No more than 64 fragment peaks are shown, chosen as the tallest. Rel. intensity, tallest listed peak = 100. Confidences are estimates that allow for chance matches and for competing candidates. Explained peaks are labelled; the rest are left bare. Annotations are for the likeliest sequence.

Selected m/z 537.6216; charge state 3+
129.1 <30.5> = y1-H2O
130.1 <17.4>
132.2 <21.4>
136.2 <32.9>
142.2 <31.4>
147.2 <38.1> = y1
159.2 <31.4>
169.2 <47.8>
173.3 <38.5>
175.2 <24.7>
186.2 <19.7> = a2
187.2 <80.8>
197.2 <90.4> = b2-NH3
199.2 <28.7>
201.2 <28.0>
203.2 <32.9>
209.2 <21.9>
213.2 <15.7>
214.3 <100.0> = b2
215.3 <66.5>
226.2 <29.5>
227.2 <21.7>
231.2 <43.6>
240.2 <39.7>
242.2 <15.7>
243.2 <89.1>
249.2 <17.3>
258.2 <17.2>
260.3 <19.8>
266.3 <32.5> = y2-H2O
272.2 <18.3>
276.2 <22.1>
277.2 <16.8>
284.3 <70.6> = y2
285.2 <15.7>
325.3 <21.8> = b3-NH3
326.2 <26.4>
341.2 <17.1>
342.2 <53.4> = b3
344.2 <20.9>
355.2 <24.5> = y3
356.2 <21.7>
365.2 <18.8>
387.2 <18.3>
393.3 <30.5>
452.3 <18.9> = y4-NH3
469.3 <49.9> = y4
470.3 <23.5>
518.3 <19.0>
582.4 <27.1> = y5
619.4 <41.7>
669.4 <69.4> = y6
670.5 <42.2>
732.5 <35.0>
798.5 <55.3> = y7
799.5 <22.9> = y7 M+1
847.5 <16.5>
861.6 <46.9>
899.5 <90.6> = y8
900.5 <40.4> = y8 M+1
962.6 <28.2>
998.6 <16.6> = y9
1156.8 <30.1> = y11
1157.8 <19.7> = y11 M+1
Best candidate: VNQIGTVTESINAHK
ID confidence: confident, 99%
Modified residues: none
Precursor mass error: +0.4 ppm
Bonds covered: 12 of 14
Organism: Apis mellifera
Observed mass: 1609.843 Da
Stretches of unproven order: V1-N2, G5-T6

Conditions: Derived from Apis mellifera. The sample: material: hemocytes; extract: cell-surface tryptic shaving peptides. Cleavage enzyme: trypsin. Instrument and fragmentation method: Orbitrap Exploris 240, HCD. Fragment tolerance: 0.5 m/z.